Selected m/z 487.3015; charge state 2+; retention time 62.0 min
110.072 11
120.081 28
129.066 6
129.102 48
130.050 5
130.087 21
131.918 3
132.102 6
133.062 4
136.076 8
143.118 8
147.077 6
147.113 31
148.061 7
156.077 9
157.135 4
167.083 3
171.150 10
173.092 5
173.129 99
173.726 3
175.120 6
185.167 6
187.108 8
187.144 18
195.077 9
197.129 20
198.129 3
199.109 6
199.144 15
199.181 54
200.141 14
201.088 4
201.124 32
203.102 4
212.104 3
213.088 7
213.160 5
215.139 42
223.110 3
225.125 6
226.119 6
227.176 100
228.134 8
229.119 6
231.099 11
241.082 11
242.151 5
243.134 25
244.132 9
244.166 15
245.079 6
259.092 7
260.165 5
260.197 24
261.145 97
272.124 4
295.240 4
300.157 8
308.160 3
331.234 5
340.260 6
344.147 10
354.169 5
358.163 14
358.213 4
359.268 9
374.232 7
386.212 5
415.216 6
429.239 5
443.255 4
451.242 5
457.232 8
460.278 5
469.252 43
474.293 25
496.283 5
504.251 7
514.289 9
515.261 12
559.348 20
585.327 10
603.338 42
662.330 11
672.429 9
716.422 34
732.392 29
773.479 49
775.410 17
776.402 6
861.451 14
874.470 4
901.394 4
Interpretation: TVTIVEAIK (confidence 0.99)
Modifications: none
Chemical formula: C44H80N10O14
Theoretical neutral mass: 972.5855 Da
Mass error: +3.0 ppm
Explained intensity: 25%
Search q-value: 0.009
Precursor neutral mass: 972.588 Da
Residues whose order the peaks leave open: T1-V2
Interpreted peaks:
y1-H2O 129.10
y1-NH3 130.09
y1 147.11
a2 173.13
b2 201.12
y2 260.20
VEA internal 300.16
y3 331.23
y4-NH3 443.26
y4 460.28
y5 559.35
y6 672.43
y7 773.48

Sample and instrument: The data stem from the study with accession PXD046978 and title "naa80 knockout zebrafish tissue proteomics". Biological source: Danio rerio. Tissue lysis in NP-40 buffer, reduction/alkylation, protein aggregation capture on magnetic beads, trypsin/LysC digestion, C18 desalting; nanoLC 50 cm C18, 195 min gradient, Orbitrap Exploris 480 DDA Top15 HCD. Conditions of this sample: material: gut; genotype: wild type. Protease used: trypsin. Fragmentation by HCD; spectra measured on Orbitrap Exploris 480.